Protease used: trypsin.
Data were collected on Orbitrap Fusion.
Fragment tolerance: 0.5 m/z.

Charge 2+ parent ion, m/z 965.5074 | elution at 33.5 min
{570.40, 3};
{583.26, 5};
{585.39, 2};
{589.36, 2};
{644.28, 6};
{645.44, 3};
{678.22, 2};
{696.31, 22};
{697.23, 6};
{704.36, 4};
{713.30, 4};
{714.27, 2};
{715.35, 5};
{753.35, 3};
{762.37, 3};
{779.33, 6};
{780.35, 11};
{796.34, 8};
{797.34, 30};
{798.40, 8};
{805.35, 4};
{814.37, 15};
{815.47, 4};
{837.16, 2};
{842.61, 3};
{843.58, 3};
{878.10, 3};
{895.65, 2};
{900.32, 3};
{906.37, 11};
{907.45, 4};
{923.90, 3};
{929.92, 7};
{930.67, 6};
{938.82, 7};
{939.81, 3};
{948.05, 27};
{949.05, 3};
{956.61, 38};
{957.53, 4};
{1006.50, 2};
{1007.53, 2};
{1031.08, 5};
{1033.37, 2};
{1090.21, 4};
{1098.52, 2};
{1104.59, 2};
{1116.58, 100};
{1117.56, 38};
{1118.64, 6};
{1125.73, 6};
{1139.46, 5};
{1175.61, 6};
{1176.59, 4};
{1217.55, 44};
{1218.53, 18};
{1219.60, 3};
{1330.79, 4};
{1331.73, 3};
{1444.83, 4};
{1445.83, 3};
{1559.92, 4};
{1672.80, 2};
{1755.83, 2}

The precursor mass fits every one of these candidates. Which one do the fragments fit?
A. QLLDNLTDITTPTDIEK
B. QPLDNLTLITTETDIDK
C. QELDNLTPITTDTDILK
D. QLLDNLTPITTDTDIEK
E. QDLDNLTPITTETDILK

Best fit: C
Matches (b and y ions) = 2 for A, 2 for B, 15 for C, 3 for D and 3 for E.

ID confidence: 99%
Annotation:
  589.36 y5
  704.36 y6
  805.35 y7
  906.37 y8
  1116.58 y10
  1217.55 y11
  1330.79 y12
  1444.83 y13
  1559.92 y14
  780.35 y14 2+
  1672.80 y15
  837.16 y15 2+
  713.30 b6
  814.37 b7
  1125.73 b10
  1098.52 y10-H2O
  583.26 b5-NH3
  696.31 b6-NH3
  796.34 b7-H2O
  797.34 b7-NH3
  1006.50 b9-H2O
  1007.53 b9-NH3
  1755.83 a16
  956.61 precursor-H2O 2+
  697.23 b6-NH3 13C
  798.40 b7-NH3 13C
  815.47 b7 13C
  907.45 y8 13C
  1117.56 y10 13C
  1218.53 y11 13C
  1331.73 y12 13C
  1445.83 y13 13C